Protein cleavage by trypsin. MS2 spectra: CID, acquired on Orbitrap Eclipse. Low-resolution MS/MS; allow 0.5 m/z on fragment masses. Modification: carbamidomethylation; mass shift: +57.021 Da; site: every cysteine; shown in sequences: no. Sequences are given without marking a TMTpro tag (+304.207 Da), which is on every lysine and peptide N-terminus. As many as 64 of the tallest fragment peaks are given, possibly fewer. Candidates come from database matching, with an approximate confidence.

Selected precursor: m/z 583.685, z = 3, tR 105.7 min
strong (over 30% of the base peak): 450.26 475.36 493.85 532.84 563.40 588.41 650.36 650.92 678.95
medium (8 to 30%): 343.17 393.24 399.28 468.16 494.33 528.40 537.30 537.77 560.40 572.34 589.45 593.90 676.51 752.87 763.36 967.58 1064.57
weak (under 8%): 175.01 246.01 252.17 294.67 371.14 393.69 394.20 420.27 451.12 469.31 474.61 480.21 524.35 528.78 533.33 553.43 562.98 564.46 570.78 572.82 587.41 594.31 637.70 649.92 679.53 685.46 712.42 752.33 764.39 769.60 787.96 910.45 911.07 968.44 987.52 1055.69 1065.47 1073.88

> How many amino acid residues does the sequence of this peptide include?
14 residues long.

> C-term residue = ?
Arginine, R.

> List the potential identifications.
  GLLPPGFSLIGFAR, 99%

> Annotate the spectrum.
393.24,y3+
450.26,y4+
563.40,y5+
676.51,y6+
763.36,y7+
910.45,y8+
967.58,y9+
1064.57,y10+
532.84,y10++
475.36,b2+
588.41,b3+
685.46,b4+
493.85,b7++
537.30,b8++
593.90,b9++
650.36,b10++
678.95,b11++
752.87,b12++
787.96,b13++
572.34,y11-H2O++
528.40,b8-H2O++
560.40,a3+
451.12,y4+ 13C
564.46,y5+ 13C
589.45,b3+ 13C
764.39,y7+ 13C
968.44,y9+ 13C
1065.47,y10+ 13C